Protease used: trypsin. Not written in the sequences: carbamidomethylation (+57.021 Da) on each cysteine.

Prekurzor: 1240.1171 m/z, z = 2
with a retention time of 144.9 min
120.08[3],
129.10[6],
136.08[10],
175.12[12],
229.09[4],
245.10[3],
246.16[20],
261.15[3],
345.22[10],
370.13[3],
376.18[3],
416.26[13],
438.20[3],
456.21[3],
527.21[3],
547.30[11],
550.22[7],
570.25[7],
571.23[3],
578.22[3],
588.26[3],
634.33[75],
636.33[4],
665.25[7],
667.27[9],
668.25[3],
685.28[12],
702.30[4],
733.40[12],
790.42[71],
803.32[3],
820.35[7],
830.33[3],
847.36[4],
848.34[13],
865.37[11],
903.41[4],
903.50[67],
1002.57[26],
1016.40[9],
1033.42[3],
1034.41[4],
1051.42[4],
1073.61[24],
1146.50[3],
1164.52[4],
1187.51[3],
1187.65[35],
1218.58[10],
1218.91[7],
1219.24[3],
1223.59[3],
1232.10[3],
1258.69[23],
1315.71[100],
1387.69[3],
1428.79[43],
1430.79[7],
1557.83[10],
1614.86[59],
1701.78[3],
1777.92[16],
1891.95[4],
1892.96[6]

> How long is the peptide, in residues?
Length: 25 residues.

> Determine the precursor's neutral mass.
Taking the proton mass 1.00728 off the m/z and then multiplying by 2 gives 2478.220 Da.

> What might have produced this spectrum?
1. SLDGTNNYGELGANAVLGVSMAVAR [99%]

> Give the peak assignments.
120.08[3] unknown,
129.10[6] unknown,
136.08[10] Imm-Y,
175.12[12] y1,
229.09[4] internal NN,
245.10[3] unknown,
246.16[20] y2,
261.15[3] unknown,
345.22[10] y3,
370.13[3] unknown,
376.18[3] unknown,
416.26[13] y4,
438.20[3] unknown,
456.21[3] b5-18,
527.21[3] unknown,
547.30[11] y5,
550.22[7] unknown,
570.25[7] b6-18,
571.23[3] b6-17,
578.22[3] unknown,
588.26[3] b6,
634.33[75] y6,
636.33[4] unknown,
665.25[7] unknown,
667.27[9] unknown,
668.25[3] unknown,
685.28[12] b7-17,
702.30[4] b7,
733.40[12] y7,
790.42[71] y8,
803.32[3] unknown,
820.35[7] unknown,
830.33[3] unknown,
847.36[4] b8-18,
848.34[13] b8-17,
865.37[11] b8,
903.41[4] unknown,
903.50[67] y9,
1002.57[26] y10,
1016.40[9] unknown,
1033.42[3] b10-18,
1034.41[4] b10-17,
1051.42[4] b10,
1073.61[24] y11,
1146.50[3] b11-18,
1164.52[4] b11,
1187.51[3] unknown,
1187.65[35] y12,
1218.58[10] unknown,
1218.91[7] unknown,
1219.24[3] unknown,
1223.59[3] unknown,
1232.10[3] unknown,
1258.69[23] y13,
1315.71[100] y14,
1387.69[3] unknown,
1428.79[43] y15,
1430.79[7] unknown,
1557.83[10] y16,
1614.86[59] y17,
1701.78[3] unknown,
1777.92[16] y18,
1891.95[4] y19,
1892.96[6] y19 13C

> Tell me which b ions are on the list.
b6, b7, b8, b10 and b11.

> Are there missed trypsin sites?
Zero.

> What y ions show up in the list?
y1, y2, y3, y4, y5, y6, y7, y8, y9, y10, y11, y12, y13, y14, y15, y16, y17, y18 and y19.